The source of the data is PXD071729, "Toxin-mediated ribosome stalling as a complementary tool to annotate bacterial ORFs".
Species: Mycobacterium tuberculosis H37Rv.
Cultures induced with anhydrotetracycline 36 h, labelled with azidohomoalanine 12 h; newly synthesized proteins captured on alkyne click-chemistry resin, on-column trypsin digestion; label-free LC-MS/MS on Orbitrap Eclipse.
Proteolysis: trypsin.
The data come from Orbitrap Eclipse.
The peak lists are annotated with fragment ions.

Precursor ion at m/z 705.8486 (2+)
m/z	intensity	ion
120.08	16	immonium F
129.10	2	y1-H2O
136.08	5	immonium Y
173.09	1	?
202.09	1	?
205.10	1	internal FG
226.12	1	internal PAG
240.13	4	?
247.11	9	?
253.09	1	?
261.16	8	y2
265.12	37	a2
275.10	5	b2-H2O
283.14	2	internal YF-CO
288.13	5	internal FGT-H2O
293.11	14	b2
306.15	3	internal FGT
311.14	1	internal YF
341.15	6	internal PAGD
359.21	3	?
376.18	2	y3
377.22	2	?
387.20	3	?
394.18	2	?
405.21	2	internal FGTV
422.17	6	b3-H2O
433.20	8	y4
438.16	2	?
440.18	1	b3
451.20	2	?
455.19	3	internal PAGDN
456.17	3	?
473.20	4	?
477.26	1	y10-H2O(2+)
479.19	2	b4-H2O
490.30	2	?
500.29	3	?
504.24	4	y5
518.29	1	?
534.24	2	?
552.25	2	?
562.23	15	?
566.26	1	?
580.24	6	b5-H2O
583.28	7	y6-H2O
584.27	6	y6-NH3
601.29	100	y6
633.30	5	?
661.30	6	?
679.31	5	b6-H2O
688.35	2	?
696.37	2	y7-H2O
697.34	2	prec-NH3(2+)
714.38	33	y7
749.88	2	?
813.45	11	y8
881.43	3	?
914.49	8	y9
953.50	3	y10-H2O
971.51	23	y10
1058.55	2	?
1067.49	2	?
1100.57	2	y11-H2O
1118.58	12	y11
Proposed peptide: EYFGTVIPAGDNK (0.99)
Modifications: none
Calculated monoisotopic mass: 1409.6827 Da
Error: -0.0 ppm
Backbone bonds with an ion: 10 of 12
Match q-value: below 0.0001
From protein: Iron-sulfur cluster assembly SufBD family protein Rv1461 (Rv1461, P9WFP7)
Residues: 181-193
Species: Mycobacterium tuberculosis